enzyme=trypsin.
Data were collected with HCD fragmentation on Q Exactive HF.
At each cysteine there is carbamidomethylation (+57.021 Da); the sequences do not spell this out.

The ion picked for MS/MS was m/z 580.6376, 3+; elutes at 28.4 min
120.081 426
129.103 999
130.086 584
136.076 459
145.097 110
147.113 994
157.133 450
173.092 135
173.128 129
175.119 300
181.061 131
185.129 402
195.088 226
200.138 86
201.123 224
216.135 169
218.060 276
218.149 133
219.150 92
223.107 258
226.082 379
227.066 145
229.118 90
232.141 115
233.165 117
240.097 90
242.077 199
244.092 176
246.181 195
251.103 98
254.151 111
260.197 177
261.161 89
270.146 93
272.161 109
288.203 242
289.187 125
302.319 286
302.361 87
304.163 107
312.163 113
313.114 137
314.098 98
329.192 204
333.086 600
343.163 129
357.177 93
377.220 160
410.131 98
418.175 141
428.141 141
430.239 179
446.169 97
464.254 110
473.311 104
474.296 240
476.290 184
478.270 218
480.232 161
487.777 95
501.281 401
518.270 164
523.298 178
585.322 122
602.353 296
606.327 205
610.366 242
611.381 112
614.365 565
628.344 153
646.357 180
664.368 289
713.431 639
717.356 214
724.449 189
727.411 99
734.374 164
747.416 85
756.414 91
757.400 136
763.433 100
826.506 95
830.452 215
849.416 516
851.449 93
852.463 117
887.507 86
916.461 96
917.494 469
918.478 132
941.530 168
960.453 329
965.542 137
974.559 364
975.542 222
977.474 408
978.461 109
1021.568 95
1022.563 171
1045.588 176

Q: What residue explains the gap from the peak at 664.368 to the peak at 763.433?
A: Gap 99.065: valine (V), residue mass 99.068.

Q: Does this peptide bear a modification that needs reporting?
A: The answer is no.

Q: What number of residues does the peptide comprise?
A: A total of 15 residues.

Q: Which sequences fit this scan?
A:
1) SKIFSTVQDQQTMVK: firm

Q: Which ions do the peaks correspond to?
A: 129.103: y1-H2O; 147.113: y1; 130.086: y1-NH3; 849.416: y7; 120.081: immonium F; 977.474: y8; 960.453: y8-NH3; 664.368: b6; 478.270: y4; 717.356: y6-NH3; 606.327: y5; 246.181: y2; 476.290: b4; 646.357: b6-H2O; 216.135: b2; 480.232: y8-H2O 2+; 377.220: y3; 343.163: internal VQD; 763.433: b7
Probably mixed in: IASYLHAIAAK (2+, m/z 579.34): 185.129: b2; 218.149: y2; 272.161: b3; 289.187: y3; 473.311: y5; 610.366: y6